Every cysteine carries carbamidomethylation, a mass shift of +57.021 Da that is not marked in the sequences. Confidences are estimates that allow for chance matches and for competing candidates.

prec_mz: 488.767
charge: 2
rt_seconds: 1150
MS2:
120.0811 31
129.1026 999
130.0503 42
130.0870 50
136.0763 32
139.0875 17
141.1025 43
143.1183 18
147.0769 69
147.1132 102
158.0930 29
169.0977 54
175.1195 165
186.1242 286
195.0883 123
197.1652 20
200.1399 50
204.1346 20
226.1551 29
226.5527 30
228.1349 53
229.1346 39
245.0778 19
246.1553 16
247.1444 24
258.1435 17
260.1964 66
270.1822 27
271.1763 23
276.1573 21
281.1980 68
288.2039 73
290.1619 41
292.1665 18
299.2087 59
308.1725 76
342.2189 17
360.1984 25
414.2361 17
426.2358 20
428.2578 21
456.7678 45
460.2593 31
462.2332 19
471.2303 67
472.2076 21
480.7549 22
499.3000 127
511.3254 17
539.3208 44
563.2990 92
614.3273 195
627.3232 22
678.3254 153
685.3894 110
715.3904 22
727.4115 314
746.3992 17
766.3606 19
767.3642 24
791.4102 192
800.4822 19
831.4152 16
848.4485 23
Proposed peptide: GKLDGM(+15.99)ALR 99%
Molecular formula: C40H73N13O13S; Theoretical neutral mass: 975.5172 Da; Explained intensity: 43%; Cleavages seen: 6 of 8; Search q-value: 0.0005; Protein: Glyceraldehyde-3-phosphate dehydrogenase (Ferpe_0274, H9UA72); Taxon: Fervidobacterium pennivorans; Precursor neutral mass: 975.519 Da; Order not fixed by the main ion series: G5-A7
Ions assigned:
m/z 158.0930: y1-NH3
m/z 169.0977: b2-NH3
m/z 175.1195: y1
m/z 186.1242: b2
m/z 271.1763: y2-NH3
m/z 281.1980: b3-H2O
m/z 288.2039: y2
m/z 299.2087: b3
m/z 414.2361: b4
m/z 428.2578: y8-CH4SO++
m/z 456.7678: precursor-CH4SO++
m/z 460.2593: y8++
m/z 499.3000: y5-CH4SO
m/z 563.2990: y5
m/z 614.3273: y6-CH4SO
m/z 678.3254: y6
m/z 727.4115: y7-CH4SO
m/z 791.4102: y7

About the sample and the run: Sampled organism(s): Fervidobacterium pennivorans DSM 9078. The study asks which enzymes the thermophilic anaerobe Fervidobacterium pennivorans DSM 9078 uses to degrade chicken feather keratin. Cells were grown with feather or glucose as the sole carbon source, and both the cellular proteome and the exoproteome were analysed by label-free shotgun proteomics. Sample details: strain: DSM 9078; genome: CP003260. Protease: trypsin. The data come from Orbitrap Exploris 480.